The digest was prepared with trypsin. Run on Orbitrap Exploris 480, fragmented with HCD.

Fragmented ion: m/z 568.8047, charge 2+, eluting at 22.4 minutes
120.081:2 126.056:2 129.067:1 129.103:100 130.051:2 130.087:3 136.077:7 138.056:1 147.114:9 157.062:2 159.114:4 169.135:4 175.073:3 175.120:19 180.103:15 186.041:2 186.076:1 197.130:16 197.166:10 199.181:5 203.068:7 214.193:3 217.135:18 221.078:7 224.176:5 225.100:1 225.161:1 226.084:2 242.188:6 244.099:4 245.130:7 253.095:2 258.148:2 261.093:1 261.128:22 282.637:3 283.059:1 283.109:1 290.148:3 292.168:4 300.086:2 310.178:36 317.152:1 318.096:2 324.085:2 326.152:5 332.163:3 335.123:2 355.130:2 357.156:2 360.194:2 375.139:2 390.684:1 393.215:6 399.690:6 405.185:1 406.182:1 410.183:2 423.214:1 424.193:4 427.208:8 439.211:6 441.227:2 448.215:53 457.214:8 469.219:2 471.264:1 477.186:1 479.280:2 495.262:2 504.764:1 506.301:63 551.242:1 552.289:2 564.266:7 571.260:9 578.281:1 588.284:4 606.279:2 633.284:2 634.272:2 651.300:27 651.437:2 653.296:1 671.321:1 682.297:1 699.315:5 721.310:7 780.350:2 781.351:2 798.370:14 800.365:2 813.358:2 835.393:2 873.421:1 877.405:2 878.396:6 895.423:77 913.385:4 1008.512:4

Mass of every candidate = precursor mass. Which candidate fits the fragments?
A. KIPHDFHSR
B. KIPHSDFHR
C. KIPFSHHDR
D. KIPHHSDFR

Candidate C. Matched fragment ions of the b and y series: 8 for A, 8 for B, 13 for C and 8 for D.

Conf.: firm, 99%
Assigned peaks:
895.42 y7
448.22 y7^2
651.30 y5
175.12 y1
798.37 y6
427.21 y3
721.31 internal-PFSHHD
564.27 y4
439.21 y7-H2O^2
242.19 b2
399.69 y6^2
878.40 y7-NH3
326.15 y5^2
224.18 b2-H2O
1008.51 y8
282.64 y4^2
332.16 internal-PFS
290.15 y2
214.19 a2
877.41 y7-H2O
634.27 y5-NH3
469.22 internal-PFSH
120.08 immonium F
410.18 y3-NH3
606.28 internal-PFSHH
633.28 y5-H2O
317.15 y5-H2O^2
477.19 internal-SHHD
225.16 b2-NH3
390.68 y6-H2O^2